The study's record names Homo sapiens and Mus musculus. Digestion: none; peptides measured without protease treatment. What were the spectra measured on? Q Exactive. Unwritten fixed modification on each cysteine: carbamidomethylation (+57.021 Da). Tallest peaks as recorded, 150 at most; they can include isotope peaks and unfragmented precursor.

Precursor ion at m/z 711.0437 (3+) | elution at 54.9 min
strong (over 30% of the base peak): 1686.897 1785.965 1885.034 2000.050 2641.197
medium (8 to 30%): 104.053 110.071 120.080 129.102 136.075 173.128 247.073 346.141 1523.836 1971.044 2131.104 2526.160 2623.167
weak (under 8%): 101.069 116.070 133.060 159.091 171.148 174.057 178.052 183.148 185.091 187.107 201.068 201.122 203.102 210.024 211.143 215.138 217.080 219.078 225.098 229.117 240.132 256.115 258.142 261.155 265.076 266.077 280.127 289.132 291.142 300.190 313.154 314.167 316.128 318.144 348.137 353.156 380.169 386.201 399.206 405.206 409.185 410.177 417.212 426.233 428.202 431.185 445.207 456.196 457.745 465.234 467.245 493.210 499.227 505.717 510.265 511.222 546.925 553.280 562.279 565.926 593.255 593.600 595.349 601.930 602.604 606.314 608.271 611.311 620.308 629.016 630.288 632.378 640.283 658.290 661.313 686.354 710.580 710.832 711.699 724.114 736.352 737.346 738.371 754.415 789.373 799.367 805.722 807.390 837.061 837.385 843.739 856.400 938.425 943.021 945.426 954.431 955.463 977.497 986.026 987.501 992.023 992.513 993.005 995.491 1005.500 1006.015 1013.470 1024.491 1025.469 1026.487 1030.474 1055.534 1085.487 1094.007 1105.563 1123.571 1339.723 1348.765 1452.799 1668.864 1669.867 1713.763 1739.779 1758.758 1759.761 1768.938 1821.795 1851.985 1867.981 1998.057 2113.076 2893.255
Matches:
1) MDVVYALKRQGRTLYGFGG	very strong
Calculated monoisotopic mass: 2130.1044 Da | Share of listed intensity explained: 58% | Bonds covered: 10 of 18 | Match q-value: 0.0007 | Order not shown by the fragments: R9-G16
Peaks accounted for: 133.060 y(2) | 280.127 y(3) | 606.314 y(11)++ | 1339.723 y(12) | 1452.799 y(13) | 1523.836 y(14) | 1686.897 y(15) | 1785.965 y(16) | 1885.034 y(17) | 943.021 y(17)++ | 629.016 y(17)+++ | 2000.050 y(18) | 247.073 b(2) | 346.141 b(3) | 445.207 b(4) | 608.271 b(5) | 1851.985 b(16) | 1669.867 y(15)-NH3 | 1768.938 y(16)-NH3 | 992.023 y(18)-NH3++ | 219.078 a(2) | 318.144 a(3) | 417.212 a(4) | 2131.104 parent | 215.138 TL internal | 314.167 DVV internal | 101.069 Q immonium | 104.053 M immonium | 120.080 F immonium | 136.075 Y immonium